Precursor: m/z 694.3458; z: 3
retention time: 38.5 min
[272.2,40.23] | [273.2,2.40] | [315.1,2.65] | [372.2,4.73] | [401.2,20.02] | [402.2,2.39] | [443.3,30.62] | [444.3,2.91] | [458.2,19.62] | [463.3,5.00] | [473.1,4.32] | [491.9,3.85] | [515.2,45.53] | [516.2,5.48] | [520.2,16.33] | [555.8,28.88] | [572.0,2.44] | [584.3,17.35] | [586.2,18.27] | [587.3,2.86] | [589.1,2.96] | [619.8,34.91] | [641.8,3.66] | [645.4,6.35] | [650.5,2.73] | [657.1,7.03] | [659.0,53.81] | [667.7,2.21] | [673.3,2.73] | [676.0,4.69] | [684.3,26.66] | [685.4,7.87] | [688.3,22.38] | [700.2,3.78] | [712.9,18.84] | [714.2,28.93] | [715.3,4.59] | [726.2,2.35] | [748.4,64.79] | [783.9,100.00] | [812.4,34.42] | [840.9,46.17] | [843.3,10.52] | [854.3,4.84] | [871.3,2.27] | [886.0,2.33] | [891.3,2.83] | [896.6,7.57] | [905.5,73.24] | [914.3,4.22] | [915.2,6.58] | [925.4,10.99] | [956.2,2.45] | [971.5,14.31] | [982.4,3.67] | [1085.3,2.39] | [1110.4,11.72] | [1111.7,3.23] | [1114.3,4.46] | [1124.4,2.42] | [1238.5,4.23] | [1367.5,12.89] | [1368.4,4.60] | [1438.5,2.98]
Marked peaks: y2 +PR = 272.2, y3 +E = 401.2, y4 +G = 458.2, y5 +G = 515.2, y6 +A = 586.2, y7 +A = 657.1, y8 +G = 714.2, y9 +E = 843.3, y10 +A = 914.3, y11 +G = 971.5, b2 +(tmt)-AA = 372.2, b3 +A = 443.3, b6 +PGE = 726.2, b7 +Q = 854.3, b8 +A = 925.4, b9 +G = 982.4, b10 2+ +G = 520.2, b11 +A = 1110.4, b11 2+ = 555.8, b12 2+ +G = 584.3, b13 +A = 1238.5, b13 2+ = 619.8, b14 +E = 1367.5, b14 2+ = 684.3, b15 2+ +G = 712.9, b16 2+ +A = 748.4, b17 2+ +A = 783.9, b18 2+ +G = 812.4, b19 2+ +G = 840.9, b20 2+ +E = 905.5, precursor-H2O 3+ = 688.3, y3 13C = 402.2, b3 13C = 444.3, y5 13C = 516.2, y6 13C = 587.3, y8 13C = 715.3, b14 13C = 1368.4
Suggested sequence: (tmt)-AAAPGEQAGGAGAEGAAGGEPR - 0.99
Calculated monoisotopic mass: 2080.0136 Da | Error: +0.9 ppm | Share of listed intensity explained: 84% | Backbone bonds with an ion: 17 of 21 | Source protein: Myristoylated alanine-rich C-kinase substrate (Marcks, P26645) | Protein's organism: Mus musculus

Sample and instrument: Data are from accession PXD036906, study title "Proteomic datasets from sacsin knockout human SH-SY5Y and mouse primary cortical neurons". Sample origin: Mus musculus. Digested with trypsin. Peptides were fragmented with CID. Fragment tolerance: 0.5 m/z.